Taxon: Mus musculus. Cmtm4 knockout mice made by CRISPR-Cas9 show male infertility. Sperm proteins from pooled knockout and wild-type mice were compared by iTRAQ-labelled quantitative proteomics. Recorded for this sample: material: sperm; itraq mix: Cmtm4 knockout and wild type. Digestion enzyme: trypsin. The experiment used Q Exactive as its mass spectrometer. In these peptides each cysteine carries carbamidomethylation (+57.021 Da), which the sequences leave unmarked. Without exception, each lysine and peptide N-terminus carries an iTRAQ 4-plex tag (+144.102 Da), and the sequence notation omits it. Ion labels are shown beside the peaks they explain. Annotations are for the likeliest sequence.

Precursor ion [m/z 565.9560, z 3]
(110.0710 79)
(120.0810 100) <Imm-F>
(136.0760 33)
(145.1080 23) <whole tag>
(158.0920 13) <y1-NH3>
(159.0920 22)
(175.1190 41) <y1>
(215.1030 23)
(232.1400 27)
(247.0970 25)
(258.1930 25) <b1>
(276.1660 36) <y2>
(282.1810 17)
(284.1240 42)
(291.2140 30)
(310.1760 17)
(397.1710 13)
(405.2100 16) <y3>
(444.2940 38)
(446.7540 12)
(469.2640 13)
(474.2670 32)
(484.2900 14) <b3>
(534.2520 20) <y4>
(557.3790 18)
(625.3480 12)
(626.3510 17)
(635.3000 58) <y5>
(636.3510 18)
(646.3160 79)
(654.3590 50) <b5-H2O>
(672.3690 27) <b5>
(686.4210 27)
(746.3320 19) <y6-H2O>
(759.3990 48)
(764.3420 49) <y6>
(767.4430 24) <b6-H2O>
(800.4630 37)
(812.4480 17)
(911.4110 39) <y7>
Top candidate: LPETSLFETEETR
P(correct): 0.99
Mass error: -1.4 ppm; Explained intensity: 44%; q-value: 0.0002; Organism: Mus musculus; Residues the ladder does not order: P2-E3, T4-S5